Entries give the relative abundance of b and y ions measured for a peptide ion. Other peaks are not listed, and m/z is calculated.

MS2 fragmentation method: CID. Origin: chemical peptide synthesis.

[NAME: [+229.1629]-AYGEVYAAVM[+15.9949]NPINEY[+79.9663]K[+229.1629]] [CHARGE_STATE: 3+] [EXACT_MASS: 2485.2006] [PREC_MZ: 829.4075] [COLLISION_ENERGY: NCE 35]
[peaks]
'301.207' '22' "b1"; '374.678' '3' "y3^2"; '376.276' '82' "y1"; '431.699' '9' "y4^2"; '464.271' '9' "b2"; '488.241' '34' "y5^2"; '521.292' '9' "b3"; '536.768' '100' "y6^2"; '593.789' '33' "y7^2"; '619.305' '47' "y2"
'650.335' '27' "b4"; '667.307' '35' "y8^2"; '716.841' '58' "y9^2"; '748.348' '38' "y3"; '749.403' '49' "b5"; '752.359' '34' "y10^2"; '787.878' '63' "y11^2"; '862.391' '63' "y4"; '869.410' '8' "y12^2"; '912.466' '19' "b6"
'975.475' '13' "y5"; '983.504' '35' "b7"; '1011.976' '6' "y15^2"; '1054.541' '46' "b8"; '1072.528' '57' "y6"; '1093.508' '5' "y16^2"; '1153.609' '37' "b9"; '1186.571' '24' "y7"; '1300.645' '25' "b10"; '1333.606' '9' "y8"
'1414.687' '32' "b11"; '1432.674' '3' "y9"; '1503.712' '20' "y10"; '1511.740' '1' "b12"; '1624.824' '4' "b13"; '1738.867' '1' "b14"

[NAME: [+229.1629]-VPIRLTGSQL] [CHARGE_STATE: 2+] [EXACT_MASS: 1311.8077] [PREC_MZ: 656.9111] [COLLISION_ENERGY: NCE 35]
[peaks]
'329.239' '33' "b1"; '455.308' '2' "b6^2"; '483.819' '2' "b7^2"; '492.795' '3' "y9^2"; '505.262' '2' "y5"; '527.335' '4' "b8^2"; '539.375' '3' "b3"; '591.364' '40' "b9^2"; '618.346' '2' "y6"; '695.477' '2' "b4"
'774.447' '1' "y7"; '909.608' '1' "b6"; '966.630' '3' "b7"; '984.584' '100' "y9"

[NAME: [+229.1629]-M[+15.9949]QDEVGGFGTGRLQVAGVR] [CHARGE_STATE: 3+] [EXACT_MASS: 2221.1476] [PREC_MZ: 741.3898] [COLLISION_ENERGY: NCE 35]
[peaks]
'620.291' '17' "b3"; '687.884' '17' "y14^2"; '801.939' '100' "y16^2"; '1024.525' '17' "b18^2"

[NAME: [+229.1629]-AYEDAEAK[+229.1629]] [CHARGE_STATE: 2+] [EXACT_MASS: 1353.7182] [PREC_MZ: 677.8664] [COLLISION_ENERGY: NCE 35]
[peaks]
'301.207' '12' "b1"; '376.276' '15' "y1"; '446.235' '3' "y6^2"; '447.313' '42' "y2"; '464.271' '12' "b2"; '576.355' '10' "y3"; '593.313' '23' "b3"; '647.393' '100' "y4"; '708.340' '97' "b4"; '762.419' '24' "y5"
'779.377' '13' "b5"; '891.462' '16' "y6"; '908.420' '39' "b6"; '979.457' '14' "b7"; '1054.525' '26' "y7"

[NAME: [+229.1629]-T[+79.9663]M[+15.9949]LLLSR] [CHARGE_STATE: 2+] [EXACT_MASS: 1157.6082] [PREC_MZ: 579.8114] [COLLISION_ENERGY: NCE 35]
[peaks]
'175.119' '19' "y1"; '244.663' '8' "y4^2"; '262.151' '36' "y2"; '375.235' '69' "y3"; '411.184' '71' "b1"; '488.319' '69' "y4"; '558.220' '37' "b2"; '601.403' '32' "y5"; '671.304' '47' "b3"; '748.439' '100' "y6"
'784.388' '76' "b4"; '897.472' '44' "b5"; '984.504' '9' "b6"

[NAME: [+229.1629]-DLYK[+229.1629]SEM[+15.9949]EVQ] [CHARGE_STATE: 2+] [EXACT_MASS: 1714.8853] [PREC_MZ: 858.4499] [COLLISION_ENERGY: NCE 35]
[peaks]
'345.197' '8' "b1"; '458.281' '3' "b2"; '533.321' '2' "b5^2"; '597.842' '18' "b6^2"; '621.345' '4' "b3"; '671.360' '6' "b7^2"; '735.881' '43' "b8^2"; '785.415' '100' "b9^2"; '978.602' '6' "b4"; '1065.635' '1' "b5"
'1095.555' '3' "y7"; '1194.677' '6' "b6"; '1258.619' '2' "y8"; '1371.703' '4' "y9"; '1470.755' '1' "b8"; '1569.823' '1' "b9"

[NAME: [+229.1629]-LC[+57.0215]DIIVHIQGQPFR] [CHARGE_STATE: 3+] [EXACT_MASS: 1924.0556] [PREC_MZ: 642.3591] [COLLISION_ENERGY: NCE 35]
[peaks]
'343.254' '3' "b1"; '419.240' '14' "y3"; '423.235' '4' "y7^2"; '491.764' '39' "y8^2"; '503.285' '2' "b2"; '541.299' '100' "y9^2"; '547.299' '5' "y4"; '597.349' '32' "b8^2"; '604.320' '37' "y5"; '618.312' '37' "b3"
'654.383' '15' "y11^2"; '661.379' '17' "b9^2"; '689.889' '8' "b10^2"; '731.396' '31' "b4"; '732.379' '87' "y6"; '753.919' '25' "b11^2"; '791.912' '3' "y13^2"; '802.445' '2' "b12^2"; '844.480' '45' "b5"; '845.463' '71' "y7"
'875.979' '12' "b13^2"; '943.548' '79' "b6"; '982.522' '32' "y8"; '1080.607' '5' "b7"; '1081.590' '10' "y9"; '1193.691' '1' "b8"; '1194.674' '1' "y10"

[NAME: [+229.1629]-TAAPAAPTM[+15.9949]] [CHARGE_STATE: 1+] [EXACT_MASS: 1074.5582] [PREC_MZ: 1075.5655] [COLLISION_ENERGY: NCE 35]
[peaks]
'331.218' '2' "b1"; '364.154' '6' "y3"; '402.255' '11' "b2"; '435.191' '2' "y4"; '473.292' '37' "b3"; '570.345' '3' "b4"; '603.281' '19' "y6"; '641.382' '36' "b5"; '674.318' '6' "y7"; '712.419' '100' "b6"
'745.355' '2' "y8"; '809.472' '1' "b7"; '910.520' '14' "b8"

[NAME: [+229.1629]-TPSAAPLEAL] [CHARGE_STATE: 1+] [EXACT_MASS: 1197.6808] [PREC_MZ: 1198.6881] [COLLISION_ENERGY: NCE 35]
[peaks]
'515.303' '10' "b3"; '542.318' '21' "y5"; '586.340' '38' "b4"; '613.356' '5' "y6"; '657.377' '100' "b5"; '754.430' '4' "b6"; '867.514' '20' "b7"; '868.477' '57' "y9"; '996.556' '87' "b8"; '1067.593' '69' "b9"

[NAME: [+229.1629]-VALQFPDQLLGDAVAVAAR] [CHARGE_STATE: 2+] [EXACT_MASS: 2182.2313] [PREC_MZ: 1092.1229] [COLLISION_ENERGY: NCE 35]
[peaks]
'329.239' '10' "b1"; '400.276' '22' "b2"; '416.262' '2' "y4"; '487.299' '7' "y5"; '513.360' '29' "b3"; '586.367' '2' "y6"; '641.418' '65' "b4"; '657.404' '56' "y7"; '771.917' '6' "y15^2"; '772.431' '2' "y8"
'788.487' '61' "b5"; '829.453' '15' "y9"; '892.489' '2' "y17^2"; '942.537' '13' "y10"; '1000.567' '49' "b7"; '1055.621' '8' "y11"; '1128.625' '8' "b8"; '1183.679' '44' "y12"; '1241.709' '7' "b9"; '1298.706' '8' "y13"
'1354.793' '14' "b10"; '1395.759' '100' "y14"; '1411.815' '3' "b11"; '1526.842' '33' "b12"; '1542.828' '49' "y15"; '1597.879' '3' "b13"; '1670.886' '12' "y16"; '1696.947' '6' "b14"; '1767.984' '3' "b15"; '1783.970' '11' "y17"
'1855.007' '16' "y18"; '1867.053' '7' "b16"; '1938.090' '3' "b17"